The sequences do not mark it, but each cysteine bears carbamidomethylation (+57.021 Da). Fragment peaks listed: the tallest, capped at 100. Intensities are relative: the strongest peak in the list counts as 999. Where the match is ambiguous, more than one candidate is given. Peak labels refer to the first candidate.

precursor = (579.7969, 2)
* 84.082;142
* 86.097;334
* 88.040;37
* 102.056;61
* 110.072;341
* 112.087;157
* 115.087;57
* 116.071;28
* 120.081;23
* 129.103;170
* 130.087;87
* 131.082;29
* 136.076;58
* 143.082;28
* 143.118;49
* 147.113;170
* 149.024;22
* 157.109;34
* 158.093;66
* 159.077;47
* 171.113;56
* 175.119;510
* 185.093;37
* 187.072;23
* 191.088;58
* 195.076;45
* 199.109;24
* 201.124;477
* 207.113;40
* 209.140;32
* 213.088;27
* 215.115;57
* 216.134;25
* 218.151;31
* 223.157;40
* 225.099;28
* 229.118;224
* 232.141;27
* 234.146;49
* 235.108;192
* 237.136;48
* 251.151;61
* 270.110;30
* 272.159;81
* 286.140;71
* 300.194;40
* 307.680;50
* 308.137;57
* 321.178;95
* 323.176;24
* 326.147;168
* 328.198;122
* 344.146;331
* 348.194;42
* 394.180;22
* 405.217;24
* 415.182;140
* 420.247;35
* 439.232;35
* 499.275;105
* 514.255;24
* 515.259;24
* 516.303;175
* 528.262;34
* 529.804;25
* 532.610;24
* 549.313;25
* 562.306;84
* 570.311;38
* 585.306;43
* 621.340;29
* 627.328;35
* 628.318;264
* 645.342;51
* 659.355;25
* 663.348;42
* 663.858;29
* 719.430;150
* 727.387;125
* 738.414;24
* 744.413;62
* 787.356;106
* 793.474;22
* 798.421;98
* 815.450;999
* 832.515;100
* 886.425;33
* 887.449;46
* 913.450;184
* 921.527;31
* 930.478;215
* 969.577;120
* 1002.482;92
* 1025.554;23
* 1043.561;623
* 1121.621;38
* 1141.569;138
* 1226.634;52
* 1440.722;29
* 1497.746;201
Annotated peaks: y1+ +R 175.119, y4+ +ANR 516.303, y5+ +E 645.342, y5++ 323.176, y6+ +V 744.413, y7+ +A 815.450, y8+ +D 930.478, y9+ +L 1043.561, b2+ +DL 229.118, b3+ +D 344.146, b4+ +A 415.182, b5+ +V 514.255, y1-H2O+ 157.109, y1-NH3+ 158.093, y4-NH3+ 499.275, y5-H2O+ 627.328, y5-NH3+ 628.318, y6-NH3+ 727.387, y7-NH3+ 798.421, y8-NH3+ 913.450, y9-H2O+ 1025.554, a1+ 88.040, a2+ 201.124, internal AV-CO 143.118, internal DA-CO 159.077, internal AV 171.113, internal DA 187.072, internal DAV 286.140, imm L/I 86.097, imm E 102.056, imm R-NH3 112.087
Call: DLDAVEANRR, secure, 99%
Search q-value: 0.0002 | Protein: NB-ARC domain protein (SRIMR7_12925, A0ABY3YYC4) | Residues: 125-134

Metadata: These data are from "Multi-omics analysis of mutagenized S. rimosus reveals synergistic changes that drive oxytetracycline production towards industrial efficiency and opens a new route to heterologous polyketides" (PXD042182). The material is from Streptomyces rimosus subsp. rimosus. Sample conditions: material: cells. The sample was digested using trypsin. The experiment used Q Exactive HF as its mass spectrometer. Processing: isotope clusters collapsed and converted to charge 1; other peaks left as measured.